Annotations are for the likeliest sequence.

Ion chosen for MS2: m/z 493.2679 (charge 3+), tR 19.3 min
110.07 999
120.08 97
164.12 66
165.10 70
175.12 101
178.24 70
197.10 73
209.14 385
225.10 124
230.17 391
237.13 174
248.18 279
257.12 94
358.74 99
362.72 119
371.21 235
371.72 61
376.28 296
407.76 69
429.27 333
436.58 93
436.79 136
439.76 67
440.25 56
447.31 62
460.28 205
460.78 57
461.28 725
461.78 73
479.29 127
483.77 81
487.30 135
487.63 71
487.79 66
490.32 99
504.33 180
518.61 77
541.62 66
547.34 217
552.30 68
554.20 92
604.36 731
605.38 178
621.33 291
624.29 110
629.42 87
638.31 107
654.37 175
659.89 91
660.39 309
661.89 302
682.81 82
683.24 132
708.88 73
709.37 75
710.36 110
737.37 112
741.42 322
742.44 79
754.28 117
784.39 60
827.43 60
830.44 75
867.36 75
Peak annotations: {"y1+": 376.28, "y3+": 490.32, "y4+": 547.34, "y5+": 604.36, "y6+": 741.42, "y6++": 371.21, "y11++": 621.33, "b2+": 237.13, "b6+": 624.29, "b7+": 737.37, "a2+": 209.14, "int(AGQ)": 257.12, "Imm-H": 110.07, "intact tag": 230.17}
Top candidate: HVAGQMLHGGGGK[TMT6plex]
Confidence: very strong, 99%
Bonds covered: 7 of 12
Organism: Felis catus
Order taken from the database: H1-V2, A3-M6

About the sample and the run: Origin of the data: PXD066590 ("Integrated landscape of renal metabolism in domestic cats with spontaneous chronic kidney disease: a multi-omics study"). Species sampled: Felis catus. Experimental condition: material: kidney cortex. The peptides come from proteins digested with trypsin. The mass spectrometer was Orbitrap Fusion Lumos.